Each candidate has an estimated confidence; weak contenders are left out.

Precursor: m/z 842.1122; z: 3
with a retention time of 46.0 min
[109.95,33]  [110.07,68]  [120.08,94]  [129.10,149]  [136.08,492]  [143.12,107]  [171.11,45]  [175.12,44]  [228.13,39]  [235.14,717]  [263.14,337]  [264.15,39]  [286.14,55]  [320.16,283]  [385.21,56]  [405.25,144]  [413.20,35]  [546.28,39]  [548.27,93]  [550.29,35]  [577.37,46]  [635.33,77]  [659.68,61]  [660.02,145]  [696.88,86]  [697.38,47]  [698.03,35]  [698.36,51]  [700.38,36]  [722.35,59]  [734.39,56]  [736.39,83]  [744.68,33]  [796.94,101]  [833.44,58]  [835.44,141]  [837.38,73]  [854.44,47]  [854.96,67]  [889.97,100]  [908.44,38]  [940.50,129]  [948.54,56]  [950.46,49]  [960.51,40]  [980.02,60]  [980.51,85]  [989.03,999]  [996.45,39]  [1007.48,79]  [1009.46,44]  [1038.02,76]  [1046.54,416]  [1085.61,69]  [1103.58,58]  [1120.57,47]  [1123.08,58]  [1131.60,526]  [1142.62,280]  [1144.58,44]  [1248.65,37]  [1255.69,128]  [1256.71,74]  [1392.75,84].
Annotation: 175.12 [y1 +R]; 550.29 [y4 +MML]; 736.39 [y6 +SV]; 948.54 [y8 +LV]; 1085.61 [y9 +H]; 1142.62 [y10 +G]; 1255.69 [y11 +I]; 1392.75 [y12 +H]; 696.88 [y12^2+]; 796.94 [y14^2+ +SL]; 889.97 [y16^2+ +AD]; 940.50 [y17^2+ +T]; 989.03 [y18^2+ +P]; 1046.54 [y19^2+ +D]; 1131.60 [y21^2+ +GI]; 263.14 [b2 +YV]; 320.16 [b3 +G]; 548.27 [b5 +ID]; 980.02 [y18-H2O^2+]; 980.51 [y18-NH3^2+]; 1038.02 [y19-NH3^2+]; 1123.08 [y21-NH3^2+]; 235.14 [a2]; 143.12 [GI-CO internal]; 171.11 [GI internal]; 286.14 [GID internal]; 110.07 [imm H]; 136.08 [imm Y]
Proposed sequence: YVGIDPTADSLHIGHLVSVMMLR (confidence 99%)
PTMs: none; Theoretical neutral mass: 2523.2978 Da; Mass error: +6.7 ppm; Matched intensity: 72%; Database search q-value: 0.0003; Species: Cellulophaga lytica; Precursor neutral mass: 2523.315 Da; Cleavage: one end was not made by the enzyme

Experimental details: Organisms in this study: Cellulophaga lytica and Pseudosulfitobacter pseudonitzschiae. Recorded for this sample: material: cells from agar colonies; medium: RMAR agar (1.2% agar). Digestion: trypsin. Tandem mass spectra were obtained on Orbitrap Exploris 480 by means of HCD fragmentation.